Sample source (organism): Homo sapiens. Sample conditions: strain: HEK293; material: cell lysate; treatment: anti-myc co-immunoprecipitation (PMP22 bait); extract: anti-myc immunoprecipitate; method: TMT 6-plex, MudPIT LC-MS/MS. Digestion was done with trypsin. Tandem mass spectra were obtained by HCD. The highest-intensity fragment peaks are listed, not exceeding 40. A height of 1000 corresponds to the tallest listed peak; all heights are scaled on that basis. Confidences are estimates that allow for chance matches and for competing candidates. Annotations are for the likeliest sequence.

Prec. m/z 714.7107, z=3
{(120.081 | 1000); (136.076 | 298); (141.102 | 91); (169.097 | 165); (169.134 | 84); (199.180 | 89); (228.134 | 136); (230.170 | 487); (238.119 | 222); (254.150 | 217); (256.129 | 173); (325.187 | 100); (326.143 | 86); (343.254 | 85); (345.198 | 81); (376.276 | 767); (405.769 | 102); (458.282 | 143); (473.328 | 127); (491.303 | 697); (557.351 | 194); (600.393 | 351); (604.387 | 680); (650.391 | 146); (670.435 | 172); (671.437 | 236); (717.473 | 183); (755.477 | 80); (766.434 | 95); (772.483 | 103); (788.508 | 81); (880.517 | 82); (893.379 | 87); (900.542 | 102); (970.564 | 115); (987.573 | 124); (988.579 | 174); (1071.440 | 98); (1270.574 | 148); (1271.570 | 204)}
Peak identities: 376.276 -> y1 +K[TMT6plex], 491.303 -> y2 +D, 604.387 -> y3 +L, 717.473 -> y4 +L, 228.134 -> b3 +LGG, 120.081 -> imm(F), 136.076 -> imm(Y), 230.170 -> intact tag
Peptide matches:
* LGGSLADSYLDEGFLLDK[TMT6plex] (0.90)
Elemental formula: C94[13C]4H153N20[15N]O32; Precursor error: +0.4 ppm; Intensity explained: 49%; Cleavages seen: 5 of 17; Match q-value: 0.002; Order not fixed by the main ion series: L1-G3, S4-F14